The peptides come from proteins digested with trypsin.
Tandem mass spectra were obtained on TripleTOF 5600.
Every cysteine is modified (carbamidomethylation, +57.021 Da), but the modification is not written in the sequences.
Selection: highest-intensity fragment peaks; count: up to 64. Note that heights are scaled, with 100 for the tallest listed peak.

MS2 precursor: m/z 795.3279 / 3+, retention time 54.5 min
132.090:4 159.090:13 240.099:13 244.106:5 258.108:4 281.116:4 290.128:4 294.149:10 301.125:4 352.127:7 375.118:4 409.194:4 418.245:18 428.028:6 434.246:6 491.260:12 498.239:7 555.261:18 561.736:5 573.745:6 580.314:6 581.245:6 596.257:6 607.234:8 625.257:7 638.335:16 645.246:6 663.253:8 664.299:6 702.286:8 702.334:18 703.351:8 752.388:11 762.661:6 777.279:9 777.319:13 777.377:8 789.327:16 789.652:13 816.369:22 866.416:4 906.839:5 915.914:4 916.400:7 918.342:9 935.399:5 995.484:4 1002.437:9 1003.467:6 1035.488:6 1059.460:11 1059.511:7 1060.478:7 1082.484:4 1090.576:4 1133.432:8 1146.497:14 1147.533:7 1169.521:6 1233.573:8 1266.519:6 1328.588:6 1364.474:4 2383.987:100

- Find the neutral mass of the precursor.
  By the relation M = (m/z − 1.00728) × 3, M is 2382.962 Da.

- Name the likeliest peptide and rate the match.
  EQES[+79.9663]PRESQSSGWNFGGFM[+15.9949]K
Confidence: 98%

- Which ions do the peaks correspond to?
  {"immonium W": 159.090, "b2-H2O+": 240.099, "b2+": 258.108, "y2+": 294.149, "y5-CH4SO+": 491.260, "y4+": 498.239, "y5+": 555.261, "y10++": 573.745, "b11++": 663.253, "y6+": 702.334, "precursor-H3PO4+++": 762.661, "y14++": 789.327, "precursor-NH3+++": 789.652, "y7+": 816.369, "b15-NH3++": 906.839, "y16++": 915.914, "b7-H2O+": 918.342, "y8+": 1002.437, "y9+": 1059.460, "b9-H2O+": 1133.432, "y10+": 1146.497}

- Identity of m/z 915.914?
  Assignment for m/z 915.914: y16++, i.e. the last 16 residues (PRESQSSGWNFGGFMK), charge 2+.

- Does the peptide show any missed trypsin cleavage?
  The number of missed sites is 1: after R6.